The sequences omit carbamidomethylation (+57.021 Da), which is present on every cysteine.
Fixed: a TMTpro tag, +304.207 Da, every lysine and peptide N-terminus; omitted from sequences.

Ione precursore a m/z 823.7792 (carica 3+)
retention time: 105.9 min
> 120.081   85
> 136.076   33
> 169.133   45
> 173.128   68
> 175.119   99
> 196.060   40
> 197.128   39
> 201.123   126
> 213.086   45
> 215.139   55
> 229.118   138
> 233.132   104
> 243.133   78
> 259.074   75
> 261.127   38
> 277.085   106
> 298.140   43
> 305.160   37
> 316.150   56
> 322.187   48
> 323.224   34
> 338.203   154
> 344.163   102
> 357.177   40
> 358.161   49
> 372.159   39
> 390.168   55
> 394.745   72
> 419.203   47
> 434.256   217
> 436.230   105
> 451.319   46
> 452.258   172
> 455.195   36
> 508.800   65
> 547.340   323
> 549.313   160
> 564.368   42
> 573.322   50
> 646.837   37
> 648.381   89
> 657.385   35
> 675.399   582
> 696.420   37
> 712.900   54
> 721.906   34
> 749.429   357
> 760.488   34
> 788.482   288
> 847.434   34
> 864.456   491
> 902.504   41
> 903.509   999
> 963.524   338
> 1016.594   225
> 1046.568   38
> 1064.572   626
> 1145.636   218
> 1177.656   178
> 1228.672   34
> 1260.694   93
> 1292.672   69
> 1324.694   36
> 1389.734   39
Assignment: EIQLDLEM(+15.99)ITVN(+0.98)TVINFR - firm, 99%
Formula: C103[13C]7H182N24[15N]2O35S | Theoretical neutral mass: 2468.3157 Da | Precursor error: +0.0 ppm | Explained intensity: 86% | Bond coverage: 17 of 17 | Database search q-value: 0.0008 | Protein match: Fibulin-5 (FBLN5, Q9UBX5) | Protein positions: 415-432 | Neutral mass: 2468.316 Da
Ion assignments: 175.119 -> y1 | 322.187 -> y2 | 436.230 -> y3 | 549.313 -> y4 | 648.381 -> y5 | 749.429 -> y6 | 864.456 -> y7 | 963.524 -> y8 | 1064.572 -> y9 | 1177.656 -> y10 | 1324.694 -> y11 | 434.256 -> b1 | 547.340 -> b2 | 675.399 -> b3 | 788.482 -> b4 | 903.509 -> b5 | 1016.594 -> b6 | 1145.636 -> b7 | 1292.672 -> b8 | 305.160 -> y2-NH3 | 419.203 -> y3-NH3 | 847.434 -> y7-NH3 | 1046.568 -> y9-H2O | 1260.694 -> y11-CH4SO | 1389.734 -> y12-CH4SO | 657.385 -> b3-H2O | 1228.672 -> b8-CH4SO | 760.488 -> a4 | 173.128 -> internal TV-CO | 197.128 -> internal IT-H2O | 201.123 -> internal TV | 215.139 -> internal IT | 229.118 -> internal LD | 233.132 -> internal M(+15.99)I-CO | 243.133 -> internal LE | 259.074 -> internal EM(+15.99)-H2O | 261.127 -> internal M(+15.99)I | 277.085 -> internal EM(+15.99) | 298.140 -> internal TVN(+0.98)-H2O | 316.150 -> internal TVN(+0.98) | 357.177 -> internal QLD | 358.161 -> internal DLE | 372.159 -> internal LEM(+15.99)-H2O | 390.168 -> internal LEM(+15.99) | 120.081 -> imm F

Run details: The biological material was derived from Homo sapiens. The proteins were cleaved with trypsin. Spectra were acquired by HCD fragmentation; the instrument was Orbitrap Exploris 480.